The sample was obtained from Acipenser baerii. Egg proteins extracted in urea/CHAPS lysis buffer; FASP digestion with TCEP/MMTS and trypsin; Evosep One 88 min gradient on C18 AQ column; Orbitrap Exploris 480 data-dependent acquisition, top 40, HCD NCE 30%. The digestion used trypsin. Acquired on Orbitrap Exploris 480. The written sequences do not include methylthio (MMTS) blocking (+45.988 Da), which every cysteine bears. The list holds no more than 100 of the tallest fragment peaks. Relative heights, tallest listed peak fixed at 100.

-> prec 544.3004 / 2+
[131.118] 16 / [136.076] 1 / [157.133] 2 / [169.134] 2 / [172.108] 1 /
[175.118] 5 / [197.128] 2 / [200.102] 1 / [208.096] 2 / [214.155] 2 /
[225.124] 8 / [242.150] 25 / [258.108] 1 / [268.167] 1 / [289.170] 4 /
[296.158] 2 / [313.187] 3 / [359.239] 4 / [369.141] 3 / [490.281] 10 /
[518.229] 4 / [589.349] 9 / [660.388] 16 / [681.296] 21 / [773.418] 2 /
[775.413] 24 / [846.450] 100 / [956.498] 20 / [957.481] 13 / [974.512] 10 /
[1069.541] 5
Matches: {"IQADAVMALR": "near certain"}
Modified residues: none
Elemental formula: C46H82N14O14S
Share of listed intensity explained: 79%
Backbone bonds with an ion: 8 of 9
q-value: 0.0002
Residues the ladder does not order: A8-L9
Fragment matches: 172.108: int QA-CO, 175.118: y1, 200.102: int QA, 214.155: a2, 225.124: b2-NH3, 242.150: b2, 258.108: int ADA, 296.158: b3-NH3, 313.187: b3, 359.239: y3, 490.281: y4, 589.349: y5, 660.388: y6, 775.413: y7, 846.450: y8, 956.498: y9-H2O, 957.481: y9-NH3, 974.512: y9